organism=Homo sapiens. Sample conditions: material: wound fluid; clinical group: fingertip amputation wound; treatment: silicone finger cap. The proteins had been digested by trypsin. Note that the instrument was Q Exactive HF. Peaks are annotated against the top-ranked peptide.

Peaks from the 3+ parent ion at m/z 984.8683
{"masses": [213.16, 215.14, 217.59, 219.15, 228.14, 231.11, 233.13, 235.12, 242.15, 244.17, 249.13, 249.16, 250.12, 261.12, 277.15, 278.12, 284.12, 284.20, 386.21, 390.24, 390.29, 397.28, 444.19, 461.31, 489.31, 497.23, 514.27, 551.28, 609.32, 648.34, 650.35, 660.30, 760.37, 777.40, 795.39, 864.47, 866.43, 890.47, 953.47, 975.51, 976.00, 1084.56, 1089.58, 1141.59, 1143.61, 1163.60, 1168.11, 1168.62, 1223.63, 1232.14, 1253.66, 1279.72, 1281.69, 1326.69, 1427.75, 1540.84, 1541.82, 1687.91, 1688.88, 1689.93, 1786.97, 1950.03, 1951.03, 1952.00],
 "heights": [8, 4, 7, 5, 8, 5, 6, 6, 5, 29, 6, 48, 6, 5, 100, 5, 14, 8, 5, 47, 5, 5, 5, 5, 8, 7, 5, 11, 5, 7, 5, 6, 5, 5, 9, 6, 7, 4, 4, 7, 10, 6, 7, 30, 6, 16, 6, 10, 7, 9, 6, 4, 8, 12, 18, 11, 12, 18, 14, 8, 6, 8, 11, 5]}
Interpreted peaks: 213.16 int LV | 215.14 int LT | 228.14 int VQ | 233.13 int YP-CO | 244.17 y2 | 249.16 a2 | 261.12 int YP | 277.15 b2 | 386.21 int VQGT | 390.24 b3 | 461.31 a4 | 489.31 b4 | 514.27 y9(2+) | 551.28 y5 | 650.35 y6 | 864.47 y8 | 976.00 y17(2+) | 1084.56 y10 | 1089.58 y19(2+) | 1141.59 y11 | 1143.61 b20-NH3(2+) | 1168.62 y21(2+) | 1223.63 y22-H2O(2+) | 1541.82 y14 | 1688.88 y15 | 1951.03 y17
Best candidate: LYLVQGTQVYVFLTK[Carboxymethyl]GGYTLVSGYPK
ID confidence: medium, 70%